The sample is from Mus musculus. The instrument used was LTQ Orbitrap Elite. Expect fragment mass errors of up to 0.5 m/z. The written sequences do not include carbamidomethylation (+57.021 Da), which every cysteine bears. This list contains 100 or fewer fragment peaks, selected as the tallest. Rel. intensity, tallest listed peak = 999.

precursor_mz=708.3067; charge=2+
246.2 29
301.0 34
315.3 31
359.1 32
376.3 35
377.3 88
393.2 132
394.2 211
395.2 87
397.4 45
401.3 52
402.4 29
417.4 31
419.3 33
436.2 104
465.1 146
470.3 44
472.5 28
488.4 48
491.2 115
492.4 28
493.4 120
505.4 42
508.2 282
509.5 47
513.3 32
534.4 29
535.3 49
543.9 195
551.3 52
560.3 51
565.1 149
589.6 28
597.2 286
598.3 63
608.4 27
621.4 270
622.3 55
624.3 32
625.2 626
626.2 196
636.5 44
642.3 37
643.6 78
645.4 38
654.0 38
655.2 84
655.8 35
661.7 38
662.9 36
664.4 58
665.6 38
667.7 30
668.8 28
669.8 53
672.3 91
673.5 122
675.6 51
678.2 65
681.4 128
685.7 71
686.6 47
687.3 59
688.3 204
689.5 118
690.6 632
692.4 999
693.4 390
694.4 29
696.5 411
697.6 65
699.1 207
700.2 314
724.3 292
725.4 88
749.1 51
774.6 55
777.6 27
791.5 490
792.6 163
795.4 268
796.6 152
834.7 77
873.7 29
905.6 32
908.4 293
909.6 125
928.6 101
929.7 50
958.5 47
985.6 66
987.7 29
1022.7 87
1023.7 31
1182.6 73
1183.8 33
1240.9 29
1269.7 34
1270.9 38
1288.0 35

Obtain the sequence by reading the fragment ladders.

The precursor ion at m/z 708.3067 carries charge 2+, so its neutral mass is 1414.599 Da.

The y series goes from the C-terminus, and its starting value is water plus a proton (19.018):
y 394.2: +375.2 = a gap, not read here
y 508.2: +114.0 = N
y 621.4: +113.2 = L/I
y 692.4: +71.0 = A
y 791.5: +99.1 = V
y 928.6: +137.1 = H
y 985.6: +57.0 = G
Taking the last y ion from MH+ leaves 430.0 = a gap, not read here

Start at 1.007 (a proton) and follow the b series from the N-terminus:
b 625.2: +624.2 = a gap, not read here
b 724.3: +99.1 = V
b 795.4: +71.1 = A
b 908.4: +113.0 = L/I
b 1182.6: +274.2 = a gap, perhaps C(+57.02) + N, or H + H
b 1269.7: +87.1 = S
End of the b ladder to MH+ - H2O: 127.9 = K/Q

From b 1182.6, y 394.2 and the neutral mass: 160.2 = C(+57.02)

That gives <gap 430.0>GHVALNCS(K/Q); these steps do not settle the rest. Any L could be I.

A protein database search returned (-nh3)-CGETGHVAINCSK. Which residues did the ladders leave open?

- (-nh3)-C(cam)GET: calculated 430.116, observed 430.0
The peptide's calculated mass is 1414.597 Da.

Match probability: 99%
Labelled peaks: {"394.2": "y3", "508.2": "y4", "621.4": "y5", "692.4": "y6", "791.5": "y7", "928.6": "y8", "465.1": "y8++", "985.6": "y9", "493.4": "y9++", "543.9": "y10++", "625.2": "b6", "724.3": "b7", "795.4": "b8", "908.4": "b9", "1182.6": "b11", "1269.7": "b12", "376.3": "y3-H2O", "491.2": "y4-NH3", "597.2": "a6", "700.2": "prec-NH3++", "622.3": "y5 iso1", "626.2": "b6 iso1", "693.4": "y6 iso1", "725.4": "b7 iso1", "792.6": "y7 iso1", "796.6": "b8 iso1", "909.6": "b9 iso1", "929.7": "y8 iso1", "1183.8": "b11 iso1"}